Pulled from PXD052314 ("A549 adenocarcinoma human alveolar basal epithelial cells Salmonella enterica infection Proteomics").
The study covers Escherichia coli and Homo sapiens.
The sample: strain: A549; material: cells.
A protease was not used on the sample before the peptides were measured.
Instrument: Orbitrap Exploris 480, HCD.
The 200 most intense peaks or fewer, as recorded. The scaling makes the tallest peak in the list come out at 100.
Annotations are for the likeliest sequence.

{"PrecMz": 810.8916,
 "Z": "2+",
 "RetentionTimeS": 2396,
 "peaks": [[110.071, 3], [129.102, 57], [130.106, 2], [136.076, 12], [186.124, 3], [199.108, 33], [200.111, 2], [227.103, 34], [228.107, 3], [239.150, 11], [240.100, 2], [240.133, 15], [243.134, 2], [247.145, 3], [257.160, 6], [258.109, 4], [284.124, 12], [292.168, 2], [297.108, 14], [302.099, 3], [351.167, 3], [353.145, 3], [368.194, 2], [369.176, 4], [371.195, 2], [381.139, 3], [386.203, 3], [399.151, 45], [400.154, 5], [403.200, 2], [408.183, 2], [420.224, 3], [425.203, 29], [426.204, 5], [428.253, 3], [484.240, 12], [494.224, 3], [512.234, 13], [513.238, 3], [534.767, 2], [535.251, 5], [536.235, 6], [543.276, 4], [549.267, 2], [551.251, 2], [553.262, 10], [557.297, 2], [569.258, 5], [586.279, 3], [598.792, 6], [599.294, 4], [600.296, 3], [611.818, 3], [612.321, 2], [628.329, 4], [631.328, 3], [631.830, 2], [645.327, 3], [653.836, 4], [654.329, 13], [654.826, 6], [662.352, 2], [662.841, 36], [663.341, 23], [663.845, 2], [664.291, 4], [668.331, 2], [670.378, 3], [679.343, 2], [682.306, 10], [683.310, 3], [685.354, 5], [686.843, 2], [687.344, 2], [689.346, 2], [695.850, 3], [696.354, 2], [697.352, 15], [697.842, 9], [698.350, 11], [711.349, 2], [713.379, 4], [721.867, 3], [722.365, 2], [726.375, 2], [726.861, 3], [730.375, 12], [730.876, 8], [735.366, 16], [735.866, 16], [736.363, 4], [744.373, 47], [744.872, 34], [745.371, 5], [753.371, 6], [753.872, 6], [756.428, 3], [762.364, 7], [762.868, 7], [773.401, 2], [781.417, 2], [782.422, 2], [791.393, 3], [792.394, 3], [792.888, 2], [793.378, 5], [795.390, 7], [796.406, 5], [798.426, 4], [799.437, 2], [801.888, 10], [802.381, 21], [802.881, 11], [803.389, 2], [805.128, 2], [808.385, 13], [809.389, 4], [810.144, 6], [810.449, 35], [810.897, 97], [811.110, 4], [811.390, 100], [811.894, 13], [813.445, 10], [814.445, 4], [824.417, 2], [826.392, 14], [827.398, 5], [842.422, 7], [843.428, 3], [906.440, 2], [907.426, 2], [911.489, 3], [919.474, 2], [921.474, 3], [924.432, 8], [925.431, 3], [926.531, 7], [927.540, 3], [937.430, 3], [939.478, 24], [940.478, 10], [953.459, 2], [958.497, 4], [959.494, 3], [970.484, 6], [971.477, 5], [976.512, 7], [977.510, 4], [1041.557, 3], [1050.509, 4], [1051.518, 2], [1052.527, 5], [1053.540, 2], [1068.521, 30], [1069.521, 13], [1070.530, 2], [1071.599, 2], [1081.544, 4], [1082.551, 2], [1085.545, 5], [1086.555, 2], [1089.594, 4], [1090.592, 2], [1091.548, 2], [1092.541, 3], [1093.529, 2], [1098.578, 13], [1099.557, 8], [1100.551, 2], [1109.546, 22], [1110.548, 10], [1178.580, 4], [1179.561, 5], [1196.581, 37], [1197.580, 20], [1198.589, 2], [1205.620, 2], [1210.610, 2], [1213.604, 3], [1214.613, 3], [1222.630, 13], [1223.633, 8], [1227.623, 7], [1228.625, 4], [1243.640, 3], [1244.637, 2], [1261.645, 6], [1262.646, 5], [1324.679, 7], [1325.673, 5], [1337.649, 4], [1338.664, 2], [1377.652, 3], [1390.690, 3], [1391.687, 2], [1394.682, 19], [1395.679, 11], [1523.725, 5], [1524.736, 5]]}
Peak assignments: 136.08 imm. Y | 186.12 int(GK) | 199.11 a2 | 200.11 a2 M+1 | 227.10 b2 | 228.11 b2 M+1 | 240.10 int(EQ-H2O) | 243.13 int(EI) | 257.16 int(QK) | 258.11 int(EQ) | 284.12 b3 | 292.17 int(KY) | 297.11 y2 | 302.10 int(EGD) | 368.19 int(EQK-H2O) | 371.20 int(IEQ) | 381.14 b4-H2O | 386.20 int(EQK) | 399.15 b4 | 400.15 b4 M+1 | 420.22 int(QKY) | 425.20 y3 | 426.20 y3 M+1 | 428.25 int(LGKE) | 484.24 a5 | 494.22 b5-H2O | 512.23 b5 | 513.24 b5 M+1 | 534.77 b10²⁺ | 535.25 y4-H2O | 536.24 y4-NH3 | 549.27 int(EQKY) | 551.25 b6-H2O | 553.26 y4 | 569.26 b6 | 598.79 b11²⁺ | 599.29 b11²⁺ M+1 | 611.82 y10²⁺ | 612.32 y10²⁺ M+1 | 653.84 b12-H2O²⁺ | 654.33 b12-NH3²⁺ | 654.83 b12-NH3²⁺ M+1 | 662.84 b12²⁺ | 663.34 b12²⁺ M+1 | 663.85 b12²⁺ M+2 | 664.29 y5-H2O | 679.34 b7-H2O | 682.31 y5 | 683.31 y5 M+1 | 697.35 b7 | 697.84 y12²⁺ | 698.35 y12²⁺ M+1 | 735.37 b13-H2O²⁺ | 735.87 b13-H2O²⁺ M+1 | 736.36 b13-H2O²⁺ M+2 | 744.37 b13²⁺ | 744.87 b13²⁺ M+1 | 745.37 b13²⁺ M+2 | 762.36 y13²⁺ | 762.87 y13²⁺ M+1 | 795.39 y6 | 801.89 prec-H2O²⁺ | 802.38 prec-NH3²⁺ | 802.88 prec-NH3²⁺ M+1 | 803.39 prec-NH3²⁺ M+2 | 808.39 b8-H2O | 809.39 b8-H2O M+1 | 826.39 b8 | 827.40 b8 M+1 | 911.49 a9 | 921.47 b9-H2O | 924.43 y7 | 925.43 y7 M+1 | 939.48 b9 | 940.48 b9 M+1 | 1050.51 b10-H2O | 1051.52 b10-H2O M+1 | 1052.53 y8 | 1068.52 b10 | 1069.52 b10 M+1 | 1070.53 b10 M+2 | 1109.55 y9 | 1110.55 y9 M+1 | 1179.56 b11-NH3 | 1196.58 b11 | 1197.58 b11 M+1 | 1198.59 b11 M+2 | 1222.63 y10 | 1223.63 y10 M+1 | 1324.68 b12 | 1325.67 b12 M+1 | 1337.65 y11 | 1377.65 y12-NH3 | 1394.68 y12 | 1395.68 y12 M+1 | 1523.73 y13 | 1524.74 y13 M+1
Best match: PEGDLGKEIEQKYD (confidence 0.99)
Modified residues: none
Elemental formula: C70H109N17O27
Monoisotopic mass: 1619.7679 Da
Bonds covered: 13 of 13
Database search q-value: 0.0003
Observed mass: 1619.769 Da